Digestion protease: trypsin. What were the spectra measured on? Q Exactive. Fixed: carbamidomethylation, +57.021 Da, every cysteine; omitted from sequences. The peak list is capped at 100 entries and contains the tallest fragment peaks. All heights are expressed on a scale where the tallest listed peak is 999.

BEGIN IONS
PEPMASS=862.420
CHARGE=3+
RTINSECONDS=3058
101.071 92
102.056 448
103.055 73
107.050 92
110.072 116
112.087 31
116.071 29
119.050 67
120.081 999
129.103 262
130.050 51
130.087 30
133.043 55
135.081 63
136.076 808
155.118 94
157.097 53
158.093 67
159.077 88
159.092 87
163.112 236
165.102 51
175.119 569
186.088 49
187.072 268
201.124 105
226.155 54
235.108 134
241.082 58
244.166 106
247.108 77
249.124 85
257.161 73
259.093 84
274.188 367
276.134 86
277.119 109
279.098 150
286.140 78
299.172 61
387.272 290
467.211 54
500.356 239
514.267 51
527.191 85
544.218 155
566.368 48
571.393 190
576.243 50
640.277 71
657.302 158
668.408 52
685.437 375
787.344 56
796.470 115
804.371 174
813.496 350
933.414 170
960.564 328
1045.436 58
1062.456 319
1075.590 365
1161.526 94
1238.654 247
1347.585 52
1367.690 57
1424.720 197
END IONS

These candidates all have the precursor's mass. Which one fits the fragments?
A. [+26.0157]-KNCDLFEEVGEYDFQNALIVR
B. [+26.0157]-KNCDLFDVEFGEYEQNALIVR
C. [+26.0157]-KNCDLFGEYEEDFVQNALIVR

The answer is [+26.0157]-KNCDLFEEVGEYDFQNALIVR, option A. b and y ions that find a matching peak: 21 for A, 11 for B and 11 for C.

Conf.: 0.90
Peaks accounted for:
  175.119 y1
  274.188 y2
  387.272 y3
  500.356 y4
  571.393 y5
  685.437 y6
  813.496 y7
  960.564 y8
  1075.590 y9
  1238.654 y10
  1367.690 y11
  1424.720 y12
  155.118 b1
  544.218 b4
  657.302 b5
  804.371 b6
  933.414 b7
  467.211 b7²⁺
  1062.456 b8
  1161.526 b9
  1347.585 b11
  158.093 y1-NH3
  257.161 y2-NH3
  668.408 y6-NH3
  796.470 y7-NH3
  527.191 b4-NH3
  640.277 b5-NH3
  787.344 b6-NH3
  1045.436 b8-NH3
  129.103 internal VG-CO
  157.097 internal VG
  159.077 internal GE-CO
  186.088 internal NA
  187.072 internal GE
  241.082 internal EE-H2O
  249.124 internal FE-CO
  259.093 internal EE
  276.134 internal FQ
  277.119 internal FE
  279.098 internal YD
  286.140 internal EVG
  299.172 internal NAL
  101.071 immonium Q
  102.056 immonium E
  112.087 immonium R-NH3
  120.081 immonium F
  133.043 immonium C(cam)
  136.076 immonium Y